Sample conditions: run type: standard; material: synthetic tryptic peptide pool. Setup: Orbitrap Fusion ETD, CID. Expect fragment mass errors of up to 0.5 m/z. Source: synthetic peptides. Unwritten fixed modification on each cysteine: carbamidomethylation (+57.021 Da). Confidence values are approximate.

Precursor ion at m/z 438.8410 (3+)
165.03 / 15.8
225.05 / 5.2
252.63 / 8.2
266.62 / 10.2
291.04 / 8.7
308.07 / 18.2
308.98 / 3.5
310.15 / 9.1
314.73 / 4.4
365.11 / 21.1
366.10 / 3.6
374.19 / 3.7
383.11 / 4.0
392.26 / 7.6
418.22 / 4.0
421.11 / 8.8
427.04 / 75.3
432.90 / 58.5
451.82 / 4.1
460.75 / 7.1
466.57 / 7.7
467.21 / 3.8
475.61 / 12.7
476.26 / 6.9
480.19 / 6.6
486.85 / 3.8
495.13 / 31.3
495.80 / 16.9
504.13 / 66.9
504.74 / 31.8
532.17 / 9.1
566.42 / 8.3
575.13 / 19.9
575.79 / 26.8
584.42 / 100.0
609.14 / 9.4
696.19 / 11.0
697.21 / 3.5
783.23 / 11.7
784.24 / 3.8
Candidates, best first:
1) FCSHSSEDMSK (secure)
PTMs: only the fixed ones
Elemental formula: C52H79N15O21S2
Monoisotopic mass: 1313.5016 Da
Neutral mass: 1313.501 Da
Residues whose order the peaks leave open: M9-K11
Marked peaks: y3+ 365.11, y4+ 480.19, y5+ 609.14, y6+ 696.19, y7+ 783.23, y7++ 392.26, y8++ 460.75, y9++ 504.13, y10++ 584.42, b2+ 308.07, b4+ 532.17, b4++ 266.62, b5++ 310.15, b7++ 418.22, b8++ 475.61, y7-H2O++ 383.11, y9-H2O++ 495.13, y10-H2O++ 575.13, b2-NH3+ 291.04, b8-H2O++ 466.57, b10-H2O++ or y10-NH3++ 575.79, p-H2O+++ 432.90, y3+ iso1 366.10, y6+ iso1 697.21, y7+ iso1 784.24